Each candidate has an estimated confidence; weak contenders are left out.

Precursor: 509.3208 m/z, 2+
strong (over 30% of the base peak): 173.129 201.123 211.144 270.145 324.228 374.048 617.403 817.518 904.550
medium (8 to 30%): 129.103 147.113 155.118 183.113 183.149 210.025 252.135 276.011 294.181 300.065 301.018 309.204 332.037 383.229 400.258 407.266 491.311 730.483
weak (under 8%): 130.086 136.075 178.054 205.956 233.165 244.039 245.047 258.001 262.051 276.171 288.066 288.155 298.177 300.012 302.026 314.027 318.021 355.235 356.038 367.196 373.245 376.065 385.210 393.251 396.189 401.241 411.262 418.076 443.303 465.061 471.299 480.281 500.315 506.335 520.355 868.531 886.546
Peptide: ISSIPLLFK
Match probability: 99%
Could also be: n/a
Theoretical neutral mass: 1016.6270 Da | Mass error: +0.0 ppm | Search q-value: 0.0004 | Source protein: RCR-type E3 ubiquitin transferase (DDB_G0284853, Q54P29) | Residues whose order the peaks leave open: none
Fragment ions: y1-H2O (129.103), y1-NH3 (130.086), y1 (147.113), a2 (173.129), b2-H2O (183.113), int. IP-CO (183.149), b2 (201.123), int. IP (211.144), b3-H2O (270.145), y2-H2O (276.171), b3 (288.155), y2 (294.181), int. SIP (298.177), y5^2 (309.204), int. IPL (324.228), a4 (373.245), b4-H2O (383.229), int. SSIP (385.210), y7-H2O^2 (400.258), b4 (401.241), y3 (407.266), int. SIPL (411.262), int. PLLF (471.299), b5-H2O (480.281), parent-H2O^2 (500.315), y4 (520.355), y5 (617.403), y6 (730.483), y7 (817.518), y8-H2O (886.546), y8 (904.550)

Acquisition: Derived from Dictyostelium discoideum. Sample details: strain: AX3; genotype: wild type; treatment: immunoprecipitation with anti-O-Ser-fucose antibody; extract: anti-FOS immunoprecipitate. The protease used was trypsin. Peptides were fragmented with HCD and the spectra were recorded on Q Exactive Plus.